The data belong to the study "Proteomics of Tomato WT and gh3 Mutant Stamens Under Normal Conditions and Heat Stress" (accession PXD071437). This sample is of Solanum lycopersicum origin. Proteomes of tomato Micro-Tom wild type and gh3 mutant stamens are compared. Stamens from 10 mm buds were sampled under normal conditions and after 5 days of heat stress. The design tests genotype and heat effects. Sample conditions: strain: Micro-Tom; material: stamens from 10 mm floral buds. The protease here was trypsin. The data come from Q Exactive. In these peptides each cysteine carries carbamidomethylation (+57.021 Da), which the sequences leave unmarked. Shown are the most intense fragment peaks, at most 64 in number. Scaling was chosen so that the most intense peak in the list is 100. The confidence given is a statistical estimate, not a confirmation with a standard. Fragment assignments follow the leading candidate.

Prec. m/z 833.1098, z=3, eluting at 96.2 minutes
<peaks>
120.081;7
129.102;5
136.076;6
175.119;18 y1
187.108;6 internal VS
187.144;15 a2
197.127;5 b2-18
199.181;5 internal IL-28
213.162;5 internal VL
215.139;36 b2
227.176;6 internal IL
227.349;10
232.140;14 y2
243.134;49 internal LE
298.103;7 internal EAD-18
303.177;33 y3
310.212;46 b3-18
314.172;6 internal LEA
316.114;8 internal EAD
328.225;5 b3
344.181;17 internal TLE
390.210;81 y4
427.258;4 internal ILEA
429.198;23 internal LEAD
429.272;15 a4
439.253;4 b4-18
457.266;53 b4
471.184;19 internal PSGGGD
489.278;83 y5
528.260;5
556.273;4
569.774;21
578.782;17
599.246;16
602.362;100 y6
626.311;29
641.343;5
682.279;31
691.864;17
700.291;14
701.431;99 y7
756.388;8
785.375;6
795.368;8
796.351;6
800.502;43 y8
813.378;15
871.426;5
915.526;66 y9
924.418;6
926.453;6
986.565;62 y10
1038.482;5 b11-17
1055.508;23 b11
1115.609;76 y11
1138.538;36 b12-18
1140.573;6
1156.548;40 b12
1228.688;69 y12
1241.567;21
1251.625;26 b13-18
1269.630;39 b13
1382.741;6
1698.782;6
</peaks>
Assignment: LTLEPSGGGDQTILEADVVLVSAGR
Assignment confidence: high
PTMs: none | Error: +0.2 ppm | Intensity explained: 82% | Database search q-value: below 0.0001 | Source protein: Dihydrolipoyl dehydrogenase (LOC101245444, A0A3Q7JEN8) | Residues: 287-311 | Taxon: Solanum lycopersicum | Order not fixed by the main ion series: L1-T2, P5-Q11